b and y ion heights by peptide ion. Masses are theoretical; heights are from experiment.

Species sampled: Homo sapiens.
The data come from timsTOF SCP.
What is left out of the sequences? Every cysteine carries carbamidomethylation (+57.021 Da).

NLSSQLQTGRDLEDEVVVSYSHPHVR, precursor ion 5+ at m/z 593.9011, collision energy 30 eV
323.183 : 566 <y5^2>; 366.699 : 606 <y6^2>; 411.246 : 322 <y3>; 448.230 : 952 <y7^2>; 491.746 : 503 <y8^2>; 508.299 : 999 <y4>; 530.257 : 527 <b5>; 541.281 : 472 <y9^2>;
543.289 : 189 <b10^2>; 590.815 : 543 <y10^2>; 640.349 : 456 <y11^2>; 645.358 : 448 <y5>; 657.344 : 503 <b12^2>; 721.865 : 385 <b13^2>; 732.390 : 189 <y6>; 843.900 : 283 <b15^2>;
883.447 : 157 <y15^2>; 895.453 : 205 <y7>; 982.485 : 315 <y8>

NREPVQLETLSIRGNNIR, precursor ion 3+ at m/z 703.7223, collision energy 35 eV
271.151 : 953 <b2>; 288.203 : 999 <y2>; 419.233 : 784 <b7^2>; 497.247 : 599 <b4>; 572.333 : 692 <y10^2>; 573.310 : 430 <y5>; 596.315 : 722 <b5>; 724.374 : 292 <b6>;
854.460 : 815 <b15^2>; 855.487 : 907 <y15^2>; 911.482 : 799 <b16^2>; 929.528 : 707 <y8>; 966.500 : 169 <b8>

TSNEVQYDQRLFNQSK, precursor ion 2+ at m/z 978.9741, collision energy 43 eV
303.130 : 428 <b3>; 362.203 : 205 <y3>; 432.173 : 999 <b4>; 476.246 : 562 <y4>; 531.241 : 419 <b5>; 623.315 : 830 <y5>; 659.299 : 80 <b6>; 736.399 : 161 <y6>;
822.363 : 490 <b7>; 937.390 : 401 <b8>; 1020.559 : 455 <y8>; 1481.702 : 178 <b12>

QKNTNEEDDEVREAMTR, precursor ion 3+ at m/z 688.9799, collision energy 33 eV
371.204 : 170 <b3>; 382.198 : 346 <y6^2>; 407.207 : 396 <y3>; 431.732 : 999 <y7^2>; 472.251 : 396 <b4>; 478.244 : 484 <y4>; 496.253 : 496 <y8^2>; 553.767 : 515 <y9^2>;
602.242 : 283 <b10^2>; 607.287 : 358 <y5>; 611.280 : 383 <y10^2>; 675.801 : 478 <y11^2>; 740.323 : 132 <y12^2>; 797.344 : 346 <y13^2>; 847.868 : 490 <y14^2>; 862.456 : 346 <y7>;
904.889 : 773 <y15^2>; 959.406 : 119 <b8>; 1203.476 : 126 <b10>

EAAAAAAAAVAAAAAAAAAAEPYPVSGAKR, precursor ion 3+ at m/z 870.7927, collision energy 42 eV
272.124 : 453 <b3>; 343.161 : 370 <b4>; 414.198 : 999 <b5>; 431.272 : 83 <y4>; 485.235 : 361 <b6>; 518.305 : 555 <y5>; 556.273 : 305 <b7>; 617.373 : 638 <y6>;
623.333 : 398 <y12^2>; 627.310 : 509 <b8>; 698.347 : 204 <b9>; 714.426 : 268 <y7>; 729.889 : 213 <y15^2>; 797.415 : 564 <b10>; 800.926 : 592 <y17^2>; 868.452 : 351 <b11>;
871.963 : 787 <y19^2>; 877.489 : 342 <y8>; 957.016 : 102 <y21^2>; 974.542 : 194 <y9>; 1028.053 : 305 <y23^2>; 1103.584 : 602 <y10>; 1152.601 : 703 <b15>; 1174.621 : 166 <y11>;
1245.659 : 416 <y12>; 1458.770 : 389 <y15>; 1529.807 : 102 <y16>

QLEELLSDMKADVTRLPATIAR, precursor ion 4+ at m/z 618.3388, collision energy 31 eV
314.692 : 468 <y6^2>; 359.240 : 872 <y3>; 371.193 : 882 <b3>; 500.235 : 999 <b4>; 531.325 : 404 <y5>; 549.343 : 839 <y10^2>; 606.857 : 627 <y11^2>; 613.319 : 584 <b5>;
628.378 : 935 <y6>; 642.375 : 744 <y12^2>; 706.423 : 298 <y13^2>; 771.943 : 701 <y14^2>; 829.456 : 829 <y15^2>; 872.972 : 521 <y16^2>; 929.514 : 701 <y17^2>; 986.056 : 648 <y18^2>;
1050.578 : 383 <y19^2>

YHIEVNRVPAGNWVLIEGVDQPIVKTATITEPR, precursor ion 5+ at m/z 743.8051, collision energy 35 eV
272.172 : 468 <y2>; 301.130 : 874 <b2>; 414.214 : 708 <b3>; 456.738 : 749 <b7^2>; 502.262 : 219 <y4>; 506.272 : 801 <b8^2>; 543.256 : 593 <b4>; 590.317 : 989 <b10^2>;
615.346 : 416 <y5>; 618.828 : 718 <b11^2>; 663.393 : 666 <y12^2>; 675.849 : 884 <b12^2>; 716.394 : 552 <y6>; 727.422 : 999 <y13^2>; 768.889 : 895 <b13^2>; 784.936 : 552 <y14^2>;
787.431 : 697 <y7>; 818.423 : 520 <b14^2>; 862.981 : 614 <y16^2>; 874.965 : 583 <b15^2>; 888.479 : 437 <y8>; 912.469 : 531 <b7>; 927.502 : 968 <y17^2>; 1016.573 : 333 <y9>;
1115.642 : 468 <y10>; 1228.726 : 489 <y11>

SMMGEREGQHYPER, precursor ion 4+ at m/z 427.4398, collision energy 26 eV
304.162 : 226 <y2>; 351.172 : 345 <y5^2>; 401.214 : 999 <y3>; 415.201 : 116 <y6^2>; 564.278 : 657 <y4>; 679.316 : 335 <y11^2>; 701.337 : 136 <y5>; 744.836 : 176 <y12^2>;
829.395 : 153 <y6>; 886.417 : 189 <y7>; 1006.408 : 90 <b9>; 1015.459 : 159 <y8>